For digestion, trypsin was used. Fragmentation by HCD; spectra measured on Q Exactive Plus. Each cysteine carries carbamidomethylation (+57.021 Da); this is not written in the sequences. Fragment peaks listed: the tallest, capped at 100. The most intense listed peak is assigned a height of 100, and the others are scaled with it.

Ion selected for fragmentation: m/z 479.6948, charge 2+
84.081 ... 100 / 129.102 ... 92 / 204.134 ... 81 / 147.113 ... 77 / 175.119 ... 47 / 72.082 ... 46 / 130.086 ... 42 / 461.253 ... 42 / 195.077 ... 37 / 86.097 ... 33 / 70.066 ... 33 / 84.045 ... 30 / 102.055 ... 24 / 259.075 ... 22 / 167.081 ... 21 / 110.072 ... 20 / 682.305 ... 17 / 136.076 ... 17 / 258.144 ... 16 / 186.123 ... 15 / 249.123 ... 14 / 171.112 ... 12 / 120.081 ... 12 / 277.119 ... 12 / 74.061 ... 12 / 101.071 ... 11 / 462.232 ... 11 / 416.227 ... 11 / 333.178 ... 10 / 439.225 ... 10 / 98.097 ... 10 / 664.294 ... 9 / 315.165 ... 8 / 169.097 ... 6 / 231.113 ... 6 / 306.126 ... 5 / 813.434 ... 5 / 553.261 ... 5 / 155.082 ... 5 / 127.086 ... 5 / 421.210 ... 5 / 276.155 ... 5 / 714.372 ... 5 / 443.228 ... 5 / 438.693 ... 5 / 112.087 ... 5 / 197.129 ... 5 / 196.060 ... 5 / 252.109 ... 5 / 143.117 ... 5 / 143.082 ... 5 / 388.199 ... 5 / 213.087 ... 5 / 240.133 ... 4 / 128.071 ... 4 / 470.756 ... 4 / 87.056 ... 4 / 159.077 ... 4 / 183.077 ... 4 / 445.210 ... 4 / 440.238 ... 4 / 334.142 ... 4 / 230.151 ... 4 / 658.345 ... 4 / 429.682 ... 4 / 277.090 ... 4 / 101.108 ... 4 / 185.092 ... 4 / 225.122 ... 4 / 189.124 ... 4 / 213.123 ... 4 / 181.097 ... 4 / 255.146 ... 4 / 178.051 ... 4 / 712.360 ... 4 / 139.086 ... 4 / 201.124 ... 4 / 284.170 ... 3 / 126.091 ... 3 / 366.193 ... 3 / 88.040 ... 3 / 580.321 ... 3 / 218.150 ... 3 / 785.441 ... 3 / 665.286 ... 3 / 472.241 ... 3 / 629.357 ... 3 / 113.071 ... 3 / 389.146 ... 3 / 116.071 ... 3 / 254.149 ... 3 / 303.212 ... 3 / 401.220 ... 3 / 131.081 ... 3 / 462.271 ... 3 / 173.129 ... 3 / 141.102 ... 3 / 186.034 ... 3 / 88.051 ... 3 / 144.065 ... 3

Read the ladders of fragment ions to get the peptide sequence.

Neutral precursor mass: 957.375 Da, from m/z 479.6948 at charge 2+.

y-ion ladder, read starting at the C-terminus, from H2O plus a proton (19.018):
y1 147.113: +128.095 = K
y2 276.155: +129.042 = E
y3 439.225: +163.070 = Y
y4 553.261: +114.036 = N
y5 682.305: +129.044 = E
Remaining mass between the last y ion and MH+: 276.08 = tentatively E + M(+15.99), order unknown

What the steps support is <276.08>ENYEK; they leave the rest open.

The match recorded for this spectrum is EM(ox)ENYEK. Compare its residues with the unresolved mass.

EM(ox) accounts for the 276.08 gap (calc. 276.078).
Its calculated mass is 957.375 Da, and the precursor gives 957.375.

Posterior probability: 99%
Fragment ions:
  147.113 y1 +K
  276.155 y2 +E
  439.225 y3 +Y
  553.261 y4 +N
  682.305 y5 +E
  277.090 b2 +EM(ox)
  129.102 y1-H2O
  130.086 y1-NH3
  258.144 y2-H2O
  421.210 y3-H2O
  664.294 y5-H2O
  665.286 y5-NH3
  213.087 b2-CH4SO
  259.075 b2-H2O
  102.055 a1
  84.045 immonium E-H2O
  84.081 immonium K-NH3
  87.056 immonium N
  101.108 immonium K
  136.076 immonium Y